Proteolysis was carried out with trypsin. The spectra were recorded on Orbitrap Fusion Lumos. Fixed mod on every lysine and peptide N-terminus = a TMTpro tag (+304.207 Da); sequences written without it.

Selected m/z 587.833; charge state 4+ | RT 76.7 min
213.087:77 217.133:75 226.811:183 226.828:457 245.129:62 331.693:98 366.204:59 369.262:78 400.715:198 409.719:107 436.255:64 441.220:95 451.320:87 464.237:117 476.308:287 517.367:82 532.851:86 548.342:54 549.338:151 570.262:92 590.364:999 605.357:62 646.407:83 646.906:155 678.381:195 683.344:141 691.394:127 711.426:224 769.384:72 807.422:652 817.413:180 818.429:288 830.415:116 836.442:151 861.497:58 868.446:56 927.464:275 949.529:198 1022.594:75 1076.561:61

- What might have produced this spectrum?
  KVDIDIEPFLEHER - 99%

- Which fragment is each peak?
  {"369.262": "b1 2+", "441.220": "y3", "464.237": "y7 2+", "476.308": "b3 2+", "532.851": "b4 2+", "570.262": "y4", "590.364": "b5 2+", "646.906": "b6 2+", "683.344": "y5", "711.426": "b7 2+", "830.415": "y6", "927.464": "y7"}

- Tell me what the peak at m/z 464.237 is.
  That peak, m/z 464.237, is y7 2+: the last 7 residues (PFLEHER), charge 2+.

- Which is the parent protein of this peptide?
  Similar to ATP dependent helicase (Bd0255, Q6MR44), residues 444 to 457.